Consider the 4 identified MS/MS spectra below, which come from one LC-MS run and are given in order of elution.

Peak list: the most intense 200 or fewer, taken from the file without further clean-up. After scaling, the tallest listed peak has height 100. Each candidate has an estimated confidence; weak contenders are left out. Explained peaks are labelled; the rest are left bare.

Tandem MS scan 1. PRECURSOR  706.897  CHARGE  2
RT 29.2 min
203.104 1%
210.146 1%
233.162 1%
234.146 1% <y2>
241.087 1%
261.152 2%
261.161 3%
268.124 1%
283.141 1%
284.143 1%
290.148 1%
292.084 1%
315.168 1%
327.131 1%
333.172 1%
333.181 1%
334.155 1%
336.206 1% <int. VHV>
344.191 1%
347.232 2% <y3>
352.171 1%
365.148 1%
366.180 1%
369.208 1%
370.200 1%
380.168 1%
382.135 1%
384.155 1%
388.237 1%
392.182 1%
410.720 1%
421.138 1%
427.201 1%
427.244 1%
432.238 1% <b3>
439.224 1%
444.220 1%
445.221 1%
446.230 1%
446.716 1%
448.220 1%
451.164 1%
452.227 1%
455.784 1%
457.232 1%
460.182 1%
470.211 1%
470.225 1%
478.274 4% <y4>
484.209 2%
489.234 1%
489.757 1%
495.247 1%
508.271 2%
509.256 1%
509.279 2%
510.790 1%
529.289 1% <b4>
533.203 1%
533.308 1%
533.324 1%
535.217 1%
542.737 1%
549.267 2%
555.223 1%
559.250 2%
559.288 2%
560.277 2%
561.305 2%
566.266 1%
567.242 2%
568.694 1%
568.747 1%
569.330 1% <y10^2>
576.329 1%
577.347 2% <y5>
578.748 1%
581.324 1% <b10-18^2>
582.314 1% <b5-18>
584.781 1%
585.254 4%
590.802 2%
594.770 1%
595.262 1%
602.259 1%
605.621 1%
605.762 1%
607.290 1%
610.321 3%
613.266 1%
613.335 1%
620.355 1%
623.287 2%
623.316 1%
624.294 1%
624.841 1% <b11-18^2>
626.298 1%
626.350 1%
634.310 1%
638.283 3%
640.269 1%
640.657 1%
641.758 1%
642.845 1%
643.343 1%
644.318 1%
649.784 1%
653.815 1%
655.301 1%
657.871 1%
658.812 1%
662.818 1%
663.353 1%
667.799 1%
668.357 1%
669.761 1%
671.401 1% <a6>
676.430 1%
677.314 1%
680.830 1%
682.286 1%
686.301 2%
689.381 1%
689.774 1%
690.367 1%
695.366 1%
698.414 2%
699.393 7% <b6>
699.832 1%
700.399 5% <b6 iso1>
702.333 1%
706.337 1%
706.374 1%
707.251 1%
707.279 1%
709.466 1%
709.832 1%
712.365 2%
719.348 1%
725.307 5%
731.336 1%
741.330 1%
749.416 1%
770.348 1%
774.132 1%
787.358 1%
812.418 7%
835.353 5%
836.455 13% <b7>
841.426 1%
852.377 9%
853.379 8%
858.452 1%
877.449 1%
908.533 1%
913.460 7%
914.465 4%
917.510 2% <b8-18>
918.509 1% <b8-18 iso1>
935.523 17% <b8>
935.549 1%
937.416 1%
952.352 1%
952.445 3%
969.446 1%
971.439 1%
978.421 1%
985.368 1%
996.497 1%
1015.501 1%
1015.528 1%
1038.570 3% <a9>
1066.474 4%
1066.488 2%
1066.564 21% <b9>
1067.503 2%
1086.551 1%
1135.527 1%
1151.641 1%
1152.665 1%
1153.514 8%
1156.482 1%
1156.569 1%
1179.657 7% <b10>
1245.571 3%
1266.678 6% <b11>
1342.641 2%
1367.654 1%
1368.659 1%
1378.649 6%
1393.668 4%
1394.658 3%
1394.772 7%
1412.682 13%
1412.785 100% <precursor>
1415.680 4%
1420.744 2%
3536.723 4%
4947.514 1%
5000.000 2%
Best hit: QFRPAVHVMISK
Certainty: 99%
Likely co-fragmented peptide: APLYDLQGHEDR (2+, m/z 707.34): 290.148 y2; 560.277 b5; 741.330 y6; 969.446 y8; 1342.641 y11

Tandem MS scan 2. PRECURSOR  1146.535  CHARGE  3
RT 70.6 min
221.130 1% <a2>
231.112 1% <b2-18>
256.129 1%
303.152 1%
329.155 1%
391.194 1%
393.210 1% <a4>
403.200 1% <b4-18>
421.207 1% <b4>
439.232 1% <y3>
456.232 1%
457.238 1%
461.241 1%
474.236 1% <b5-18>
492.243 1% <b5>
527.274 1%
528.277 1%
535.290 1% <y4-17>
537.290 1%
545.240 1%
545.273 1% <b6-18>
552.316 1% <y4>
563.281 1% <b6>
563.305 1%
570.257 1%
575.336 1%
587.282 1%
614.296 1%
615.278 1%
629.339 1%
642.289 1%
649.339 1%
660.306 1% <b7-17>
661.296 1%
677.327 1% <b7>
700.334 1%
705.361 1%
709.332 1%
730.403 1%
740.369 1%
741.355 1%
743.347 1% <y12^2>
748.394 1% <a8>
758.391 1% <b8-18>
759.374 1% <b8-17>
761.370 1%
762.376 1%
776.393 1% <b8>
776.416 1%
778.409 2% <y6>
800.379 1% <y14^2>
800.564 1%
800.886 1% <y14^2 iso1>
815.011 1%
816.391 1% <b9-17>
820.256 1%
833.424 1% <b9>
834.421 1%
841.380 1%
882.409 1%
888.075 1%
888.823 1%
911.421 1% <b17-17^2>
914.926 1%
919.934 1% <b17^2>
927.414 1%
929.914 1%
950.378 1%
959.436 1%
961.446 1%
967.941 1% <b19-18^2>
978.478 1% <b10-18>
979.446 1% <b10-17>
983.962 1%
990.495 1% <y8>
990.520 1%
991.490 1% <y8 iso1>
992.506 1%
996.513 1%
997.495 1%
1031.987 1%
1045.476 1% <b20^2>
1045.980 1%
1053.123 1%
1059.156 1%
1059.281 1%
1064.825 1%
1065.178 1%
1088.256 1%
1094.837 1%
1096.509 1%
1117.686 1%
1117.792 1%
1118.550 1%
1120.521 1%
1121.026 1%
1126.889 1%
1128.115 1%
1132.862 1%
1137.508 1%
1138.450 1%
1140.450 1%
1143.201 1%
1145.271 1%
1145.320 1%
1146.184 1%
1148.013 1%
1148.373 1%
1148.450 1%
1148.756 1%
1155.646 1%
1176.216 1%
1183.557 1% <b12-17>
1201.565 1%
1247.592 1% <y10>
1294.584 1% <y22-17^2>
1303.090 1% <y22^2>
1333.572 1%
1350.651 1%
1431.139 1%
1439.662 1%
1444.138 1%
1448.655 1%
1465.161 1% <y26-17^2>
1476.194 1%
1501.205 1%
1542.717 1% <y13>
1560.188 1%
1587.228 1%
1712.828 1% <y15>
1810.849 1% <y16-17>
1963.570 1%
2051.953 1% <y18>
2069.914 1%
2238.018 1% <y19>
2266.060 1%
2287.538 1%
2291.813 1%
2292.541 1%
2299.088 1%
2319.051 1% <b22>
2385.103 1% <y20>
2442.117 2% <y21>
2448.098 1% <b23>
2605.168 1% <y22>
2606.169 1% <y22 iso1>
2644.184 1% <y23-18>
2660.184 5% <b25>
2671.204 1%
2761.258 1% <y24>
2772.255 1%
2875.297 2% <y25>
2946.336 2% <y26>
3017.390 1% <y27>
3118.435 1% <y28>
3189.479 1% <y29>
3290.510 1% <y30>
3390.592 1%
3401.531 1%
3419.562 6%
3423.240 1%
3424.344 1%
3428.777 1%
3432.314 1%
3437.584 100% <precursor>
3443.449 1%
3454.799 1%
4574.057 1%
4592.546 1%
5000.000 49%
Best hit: FTATAANVGYGFWSHDLGGHTQEPDPELYTR
Certainty: 90%

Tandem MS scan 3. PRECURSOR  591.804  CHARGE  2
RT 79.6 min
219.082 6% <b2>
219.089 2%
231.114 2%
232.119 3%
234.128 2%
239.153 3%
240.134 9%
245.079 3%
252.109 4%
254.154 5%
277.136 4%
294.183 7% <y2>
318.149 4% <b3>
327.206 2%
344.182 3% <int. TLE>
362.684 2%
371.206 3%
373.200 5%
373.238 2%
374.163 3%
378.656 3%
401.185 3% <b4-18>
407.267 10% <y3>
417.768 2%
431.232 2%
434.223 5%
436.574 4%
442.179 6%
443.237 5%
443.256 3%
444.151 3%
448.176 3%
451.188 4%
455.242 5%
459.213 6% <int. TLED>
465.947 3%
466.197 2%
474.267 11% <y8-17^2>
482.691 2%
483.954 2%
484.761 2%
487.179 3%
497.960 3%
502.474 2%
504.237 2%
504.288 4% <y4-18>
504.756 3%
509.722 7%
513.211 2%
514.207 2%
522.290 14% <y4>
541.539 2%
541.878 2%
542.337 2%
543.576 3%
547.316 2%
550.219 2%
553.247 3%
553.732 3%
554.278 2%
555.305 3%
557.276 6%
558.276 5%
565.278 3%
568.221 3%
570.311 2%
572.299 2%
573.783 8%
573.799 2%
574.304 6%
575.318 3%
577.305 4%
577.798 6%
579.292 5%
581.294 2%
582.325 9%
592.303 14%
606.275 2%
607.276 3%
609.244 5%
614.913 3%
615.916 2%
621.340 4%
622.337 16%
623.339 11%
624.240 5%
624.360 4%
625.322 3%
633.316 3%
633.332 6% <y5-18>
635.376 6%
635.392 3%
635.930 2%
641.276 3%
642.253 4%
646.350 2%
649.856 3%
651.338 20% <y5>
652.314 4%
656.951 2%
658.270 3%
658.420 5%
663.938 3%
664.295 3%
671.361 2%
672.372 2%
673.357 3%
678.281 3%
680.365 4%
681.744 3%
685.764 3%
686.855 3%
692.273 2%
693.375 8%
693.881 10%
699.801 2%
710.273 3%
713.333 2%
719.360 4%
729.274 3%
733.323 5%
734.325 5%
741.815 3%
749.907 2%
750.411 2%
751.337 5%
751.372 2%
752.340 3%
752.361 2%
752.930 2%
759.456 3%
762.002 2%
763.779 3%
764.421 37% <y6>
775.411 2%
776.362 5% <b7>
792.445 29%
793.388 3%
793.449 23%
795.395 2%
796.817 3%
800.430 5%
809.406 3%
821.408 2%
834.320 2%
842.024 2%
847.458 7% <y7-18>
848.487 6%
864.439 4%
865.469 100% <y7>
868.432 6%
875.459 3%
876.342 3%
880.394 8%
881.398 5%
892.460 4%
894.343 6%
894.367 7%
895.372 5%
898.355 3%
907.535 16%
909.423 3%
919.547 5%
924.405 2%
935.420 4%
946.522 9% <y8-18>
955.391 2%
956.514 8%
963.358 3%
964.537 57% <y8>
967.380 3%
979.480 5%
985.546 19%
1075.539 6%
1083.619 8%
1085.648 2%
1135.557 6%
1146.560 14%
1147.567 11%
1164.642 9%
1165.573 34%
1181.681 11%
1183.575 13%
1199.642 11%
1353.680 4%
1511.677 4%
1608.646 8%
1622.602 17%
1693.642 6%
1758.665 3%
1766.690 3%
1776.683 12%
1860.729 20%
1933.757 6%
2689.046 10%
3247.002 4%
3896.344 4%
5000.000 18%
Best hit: SMVTLEDLFK
Certainty: 90%

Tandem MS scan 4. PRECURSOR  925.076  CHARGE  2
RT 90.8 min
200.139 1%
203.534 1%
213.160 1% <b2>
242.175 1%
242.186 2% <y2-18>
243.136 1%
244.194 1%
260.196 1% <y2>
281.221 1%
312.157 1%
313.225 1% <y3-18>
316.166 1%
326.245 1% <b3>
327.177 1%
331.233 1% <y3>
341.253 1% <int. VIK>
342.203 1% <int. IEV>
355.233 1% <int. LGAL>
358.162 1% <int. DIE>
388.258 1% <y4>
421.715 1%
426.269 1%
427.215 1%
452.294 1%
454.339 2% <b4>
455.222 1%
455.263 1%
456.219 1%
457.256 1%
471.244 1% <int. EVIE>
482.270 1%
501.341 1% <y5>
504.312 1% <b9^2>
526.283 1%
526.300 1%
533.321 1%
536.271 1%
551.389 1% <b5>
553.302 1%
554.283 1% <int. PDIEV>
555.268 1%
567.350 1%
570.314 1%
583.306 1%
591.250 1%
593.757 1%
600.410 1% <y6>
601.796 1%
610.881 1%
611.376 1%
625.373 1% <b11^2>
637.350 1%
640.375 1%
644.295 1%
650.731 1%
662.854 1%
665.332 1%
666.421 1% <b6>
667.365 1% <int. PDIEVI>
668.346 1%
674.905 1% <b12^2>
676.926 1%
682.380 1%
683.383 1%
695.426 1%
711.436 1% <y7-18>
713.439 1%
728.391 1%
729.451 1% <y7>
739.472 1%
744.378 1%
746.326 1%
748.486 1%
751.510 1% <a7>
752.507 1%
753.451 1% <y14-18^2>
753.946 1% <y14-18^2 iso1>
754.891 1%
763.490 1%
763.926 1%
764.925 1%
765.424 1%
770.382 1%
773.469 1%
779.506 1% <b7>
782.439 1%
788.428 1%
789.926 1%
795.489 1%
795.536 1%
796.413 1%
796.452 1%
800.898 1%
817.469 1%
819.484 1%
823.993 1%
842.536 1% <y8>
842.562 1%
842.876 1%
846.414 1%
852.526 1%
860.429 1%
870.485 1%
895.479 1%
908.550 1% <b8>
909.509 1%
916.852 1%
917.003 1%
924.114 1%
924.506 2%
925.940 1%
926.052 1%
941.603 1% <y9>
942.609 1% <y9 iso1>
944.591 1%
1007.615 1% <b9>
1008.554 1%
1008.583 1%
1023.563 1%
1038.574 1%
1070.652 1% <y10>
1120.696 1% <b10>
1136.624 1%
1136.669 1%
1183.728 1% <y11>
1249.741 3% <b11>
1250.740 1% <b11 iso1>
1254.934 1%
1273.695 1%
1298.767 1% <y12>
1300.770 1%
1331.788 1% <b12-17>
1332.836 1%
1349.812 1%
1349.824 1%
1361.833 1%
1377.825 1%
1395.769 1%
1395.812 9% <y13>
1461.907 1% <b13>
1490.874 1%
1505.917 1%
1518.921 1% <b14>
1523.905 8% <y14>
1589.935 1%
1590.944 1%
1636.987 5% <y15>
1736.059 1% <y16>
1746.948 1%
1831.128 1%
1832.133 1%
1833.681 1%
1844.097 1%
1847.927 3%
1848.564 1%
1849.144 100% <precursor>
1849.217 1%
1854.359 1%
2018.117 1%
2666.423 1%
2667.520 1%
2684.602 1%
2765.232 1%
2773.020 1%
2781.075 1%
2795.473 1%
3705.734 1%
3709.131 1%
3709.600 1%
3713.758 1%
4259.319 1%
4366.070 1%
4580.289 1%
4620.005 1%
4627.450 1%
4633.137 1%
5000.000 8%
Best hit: IVIKPDIEVIEVLGALK
Certainty: 99%

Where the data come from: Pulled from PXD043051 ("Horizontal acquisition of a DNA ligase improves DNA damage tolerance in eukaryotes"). The sample was taken from Adineta vaga. The digesting enzyme was trypsin. Mass spectrometer: timsTOF Pro.